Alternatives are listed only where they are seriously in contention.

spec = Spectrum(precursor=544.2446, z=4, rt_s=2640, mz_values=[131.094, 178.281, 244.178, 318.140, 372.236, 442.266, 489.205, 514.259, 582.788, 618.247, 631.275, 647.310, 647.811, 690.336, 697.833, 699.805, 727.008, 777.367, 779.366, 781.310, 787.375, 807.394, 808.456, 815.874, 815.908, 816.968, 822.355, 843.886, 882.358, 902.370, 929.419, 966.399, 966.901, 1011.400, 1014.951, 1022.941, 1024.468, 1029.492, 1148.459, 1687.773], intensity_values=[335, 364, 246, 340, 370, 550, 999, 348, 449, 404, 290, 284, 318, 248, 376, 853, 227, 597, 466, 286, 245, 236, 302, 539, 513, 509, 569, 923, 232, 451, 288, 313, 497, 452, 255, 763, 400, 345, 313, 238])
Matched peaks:
- z1, 131.094
- z2, 244.178
- z3, 372.236
- z6, 690.336
- z7, 777.367
- z9++, 514.259
- z10++, 582.788
- z11++, 647.310
- z12++, 697.833
- z13++, 779.366
- z14++, 843.886
- z16++, 929.419
- z18++, 1014.951
- c3, 318.140
- c5, 489.205
- c6, 618.247
- c7, 781.310
- c8, 882.358
- c9, 1011.400
- c10, 1148.459
- c11++, 631.275
- c12++, 699.805
- c15++, 822.355
- c16++, 902.370
- c17++, 966.399
- c18++, 1022.941
- z14+H, 1687.773
- z11++ iso1, 647.811
- c17++ iso1, 966.901
Top hit: ENGNGEYTEHLHSASC[Carbamidomethyl]QIK 99%
Formula: C89H136N28O34S | Mass error: -0.1 ppm | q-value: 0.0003 | From protein: Alpha-globin transcription factor CP2 (Tfcp2, Q9ERA0) | Residues: 218-236 | Measured neutral mass: 2172.949 Da | Order not shown by the fragments: N2-G3, N4-G5, A14-S15

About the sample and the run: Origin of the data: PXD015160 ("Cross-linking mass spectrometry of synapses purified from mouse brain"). The biological source of the sample is Mus musculus. Conditions of this sample: material: hippocampal synaptosomes; treatment: DSSO cross-linking. Cleavage enzyme: trypsin. The instrument in this experiment was LTQ Orbitrap; ions were fragmented by ETD.